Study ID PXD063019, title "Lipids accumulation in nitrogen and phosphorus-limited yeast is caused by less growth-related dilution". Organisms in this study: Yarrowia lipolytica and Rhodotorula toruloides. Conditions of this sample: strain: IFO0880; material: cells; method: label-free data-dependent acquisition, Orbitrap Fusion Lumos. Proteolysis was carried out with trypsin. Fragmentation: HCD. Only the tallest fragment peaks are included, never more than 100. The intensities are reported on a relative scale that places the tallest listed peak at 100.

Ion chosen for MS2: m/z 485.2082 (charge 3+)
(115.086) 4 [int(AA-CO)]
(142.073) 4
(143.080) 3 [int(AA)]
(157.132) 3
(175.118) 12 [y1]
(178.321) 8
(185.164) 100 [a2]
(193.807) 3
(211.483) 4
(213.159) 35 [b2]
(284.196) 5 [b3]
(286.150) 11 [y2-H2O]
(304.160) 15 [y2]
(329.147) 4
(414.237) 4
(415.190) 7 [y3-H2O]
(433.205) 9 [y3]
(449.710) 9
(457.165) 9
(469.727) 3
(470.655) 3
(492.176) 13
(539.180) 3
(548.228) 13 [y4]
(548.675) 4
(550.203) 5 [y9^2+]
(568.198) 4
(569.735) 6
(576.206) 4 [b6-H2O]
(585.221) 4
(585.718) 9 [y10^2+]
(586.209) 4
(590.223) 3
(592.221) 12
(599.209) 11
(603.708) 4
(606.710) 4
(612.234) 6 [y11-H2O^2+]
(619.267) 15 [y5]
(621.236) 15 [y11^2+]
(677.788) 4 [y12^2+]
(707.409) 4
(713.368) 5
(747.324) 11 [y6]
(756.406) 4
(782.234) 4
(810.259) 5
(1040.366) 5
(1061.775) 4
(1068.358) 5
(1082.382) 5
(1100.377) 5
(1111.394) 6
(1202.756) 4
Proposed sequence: VLAAADIQADEER with an iron(III) ion in place of three protons (+52.911 Da) (unlocalised) (90%)
Precursor neutral mass: 1452.603 Da